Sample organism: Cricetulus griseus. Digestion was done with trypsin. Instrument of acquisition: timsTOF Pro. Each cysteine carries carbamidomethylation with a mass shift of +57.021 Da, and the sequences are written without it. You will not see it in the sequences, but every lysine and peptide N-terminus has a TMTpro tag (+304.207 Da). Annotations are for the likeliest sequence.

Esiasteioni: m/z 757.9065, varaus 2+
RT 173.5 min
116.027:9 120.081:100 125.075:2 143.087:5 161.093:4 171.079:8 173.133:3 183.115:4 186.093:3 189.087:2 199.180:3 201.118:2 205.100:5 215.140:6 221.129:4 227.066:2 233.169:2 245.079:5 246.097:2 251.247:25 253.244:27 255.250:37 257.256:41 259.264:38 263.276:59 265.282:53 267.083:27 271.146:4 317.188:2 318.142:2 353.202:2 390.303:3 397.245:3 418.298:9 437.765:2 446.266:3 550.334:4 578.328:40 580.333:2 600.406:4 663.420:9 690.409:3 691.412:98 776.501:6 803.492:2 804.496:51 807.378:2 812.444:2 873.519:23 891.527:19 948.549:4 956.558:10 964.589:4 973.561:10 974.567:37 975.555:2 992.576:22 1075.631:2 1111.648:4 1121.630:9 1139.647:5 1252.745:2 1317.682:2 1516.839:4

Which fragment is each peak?
b1 (418.30), b2 (578.33), b3 (691.41), b4 (804.50), b5 (891.53), b6 (992.58), b7 (1139.65), y2-H2O (245.08), b5-H2O (873.52), b6-H2O (974.57), b7-H2O (1121.63), a1 (390.30), a2 (550.33), a3 (663.42), a4 (776.50), a7 (1111.65), internal ST-CO (161.09), internal ST (189.09), F immonium (120.08)

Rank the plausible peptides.
  LCLISTFLED (prob. 99%)

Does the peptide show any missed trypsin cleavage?
Zero missed sites.

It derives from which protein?
Surfeit locus protein 4 (Surf4, A0A8C2N094), residues 31 to 40; it is shared, with other genes numbering 1.

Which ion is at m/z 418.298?
The peak at m/z 418.298 is the ion b1, which here means the first residue (L), charge 1+.